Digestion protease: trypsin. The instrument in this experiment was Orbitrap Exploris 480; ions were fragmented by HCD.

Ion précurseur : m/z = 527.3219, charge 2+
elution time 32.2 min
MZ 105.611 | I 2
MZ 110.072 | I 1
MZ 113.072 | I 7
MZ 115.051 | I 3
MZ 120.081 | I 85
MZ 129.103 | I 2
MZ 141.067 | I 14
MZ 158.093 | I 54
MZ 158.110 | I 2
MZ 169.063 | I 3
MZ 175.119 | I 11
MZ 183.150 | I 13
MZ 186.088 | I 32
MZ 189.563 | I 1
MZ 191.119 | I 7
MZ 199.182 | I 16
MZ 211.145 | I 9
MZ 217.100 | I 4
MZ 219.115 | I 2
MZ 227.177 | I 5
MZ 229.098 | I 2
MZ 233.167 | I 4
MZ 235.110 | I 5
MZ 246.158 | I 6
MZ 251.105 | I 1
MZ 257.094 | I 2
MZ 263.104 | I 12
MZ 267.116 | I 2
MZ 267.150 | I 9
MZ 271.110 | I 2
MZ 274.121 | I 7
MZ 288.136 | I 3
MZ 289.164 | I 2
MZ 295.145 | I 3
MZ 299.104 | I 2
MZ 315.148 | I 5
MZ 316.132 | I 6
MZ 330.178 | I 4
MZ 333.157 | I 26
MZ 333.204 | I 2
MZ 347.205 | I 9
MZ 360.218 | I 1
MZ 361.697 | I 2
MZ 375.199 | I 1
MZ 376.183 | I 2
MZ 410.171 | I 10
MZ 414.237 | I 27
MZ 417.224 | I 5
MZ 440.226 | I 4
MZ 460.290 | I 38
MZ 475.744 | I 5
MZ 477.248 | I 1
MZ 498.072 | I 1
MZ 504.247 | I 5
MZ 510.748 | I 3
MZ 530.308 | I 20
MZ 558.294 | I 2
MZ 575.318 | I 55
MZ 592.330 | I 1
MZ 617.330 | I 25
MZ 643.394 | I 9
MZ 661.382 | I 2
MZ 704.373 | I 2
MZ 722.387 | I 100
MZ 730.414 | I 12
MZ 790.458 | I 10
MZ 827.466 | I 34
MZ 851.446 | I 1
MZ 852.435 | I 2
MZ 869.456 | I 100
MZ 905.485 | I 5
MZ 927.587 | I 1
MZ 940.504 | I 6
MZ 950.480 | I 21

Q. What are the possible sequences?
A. IIPLLEEAR (99%)

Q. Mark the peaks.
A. 158.093 y1-NH3, 175.119 y1, 199.182 a2, 227.177 b2, 246.158 y2, 375.199 y3, 414.237 y7++, 504.247 y4, 617.330 y5, 730.414 y6, 827.466 y7
Likely also present: FDFILQNR, charge 2, m/z 526.78; its peaks: 263.104 b2, 289.164 y2, 410.171 b3, 417.224 y3, 530.308 y4, 643.394 y5, 790.458 y6, 905.485 y7